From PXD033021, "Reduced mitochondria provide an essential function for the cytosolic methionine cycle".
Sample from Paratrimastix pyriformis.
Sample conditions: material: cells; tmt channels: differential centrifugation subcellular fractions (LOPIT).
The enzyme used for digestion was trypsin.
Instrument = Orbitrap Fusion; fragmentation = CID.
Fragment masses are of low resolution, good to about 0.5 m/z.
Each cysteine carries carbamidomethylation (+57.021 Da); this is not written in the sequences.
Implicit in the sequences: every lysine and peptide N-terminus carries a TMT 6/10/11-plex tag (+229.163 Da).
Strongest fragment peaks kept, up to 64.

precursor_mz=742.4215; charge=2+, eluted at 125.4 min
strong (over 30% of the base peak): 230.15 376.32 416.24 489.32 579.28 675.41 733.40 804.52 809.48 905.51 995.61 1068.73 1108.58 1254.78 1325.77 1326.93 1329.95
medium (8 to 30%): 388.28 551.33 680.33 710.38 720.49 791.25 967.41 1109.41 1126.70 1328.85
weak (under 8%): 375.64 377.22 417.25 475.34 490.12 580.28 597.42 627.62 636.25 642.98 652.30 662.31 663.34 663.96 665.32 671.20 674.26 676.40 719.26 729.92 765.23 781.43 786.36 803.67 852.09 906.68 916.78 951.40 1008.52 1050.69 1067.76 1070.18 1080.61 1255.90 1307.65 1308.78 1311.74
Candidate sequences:
#1 WYTEWIK	confident, 99%
Modified residues: only the fixed ones
Molecular formula: C68[13C]8H108N12[15N]2O16
Precursor mass error: +0.5 ppm
Intensity explained: 66%
Protein: Beta-glucosidase 4 (PAPYR_3664, A0ABQ8URW1)
Residues: 472-478
Neutral mass: 1482.828 Da
Ion assignments: y1 = 376.32, y2 = 489.32, y3 = 675.41, y4 = 804.52, y5 = 905.51, y6 = 1068.73, b1 = 416.24, b2 = 579.28, b3 = 680.33, b4 = 809.48, b5 = 995.61, b6 = 1108.58, y6-H2O = 1050.69, b3-H2O = 662.31, b3-NH3 = 663.34, b4-H2O = 791.25, a1 = 388.28, a2 = 551.33, a3 = 652.30, a4 = 781.43, a5 = 967.41, a6 = 1080.61, prec-H2O^2 = 733.40, y1 iso1 = 377.22, b1 iso1 = 417.25, b2 iso1 = 580.28, y3 iso1 = 676.40, y5 iso1 = 906.68, b6 iso1 = 1109.41